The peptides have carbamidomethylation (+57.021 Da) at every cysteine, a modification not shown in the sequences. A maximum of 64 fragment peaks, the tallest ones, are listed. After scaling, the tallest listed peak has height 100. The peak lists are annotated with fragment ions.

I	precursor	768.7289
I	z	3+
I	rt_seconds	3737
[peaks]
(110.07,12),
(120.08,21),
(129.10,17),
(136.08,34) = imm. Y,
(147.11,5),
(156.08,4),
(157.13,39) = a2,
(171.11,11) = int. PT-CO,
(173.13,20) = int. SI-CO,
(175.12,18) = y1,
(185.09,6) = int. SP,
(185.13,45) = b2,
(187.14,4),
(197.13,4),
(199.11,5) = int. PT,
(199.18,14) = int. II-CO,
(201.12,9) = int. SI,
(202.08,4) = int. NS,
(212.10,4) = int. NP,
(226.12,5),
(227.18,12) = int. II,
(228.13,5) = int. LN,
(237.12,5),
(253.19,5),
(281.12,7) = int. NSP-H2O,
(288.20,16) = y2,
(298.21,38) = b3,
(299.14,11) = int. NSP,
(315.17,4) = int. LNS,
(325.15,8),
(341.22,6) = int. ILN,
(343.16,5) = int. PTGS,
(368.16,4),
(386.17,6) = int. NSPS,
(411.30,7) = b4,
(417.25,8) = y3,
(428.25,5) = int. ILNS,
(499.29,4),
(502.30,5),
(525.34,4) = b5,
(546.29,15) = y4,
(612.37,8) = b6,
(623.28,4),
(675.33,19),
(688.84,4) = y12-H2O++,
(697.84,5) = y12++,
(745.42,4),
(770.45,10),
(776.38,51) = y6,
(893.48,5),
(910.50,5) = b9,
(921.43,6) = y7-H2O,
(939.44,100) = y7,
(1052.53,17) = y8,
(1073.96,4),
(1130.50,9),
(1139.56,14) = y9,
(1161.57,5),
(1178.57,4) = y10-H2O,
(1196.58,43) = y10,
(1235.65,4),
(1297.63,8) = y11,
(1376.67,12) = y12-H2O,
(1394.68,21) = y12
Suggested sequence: AIILNSPSNPTGSIYSE[+14.0157]EELR
Reliability: very low

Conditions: Protease for the digest: trypsin. Which instrument and fragmentation? Orbitrap Exploris 480 and HCD.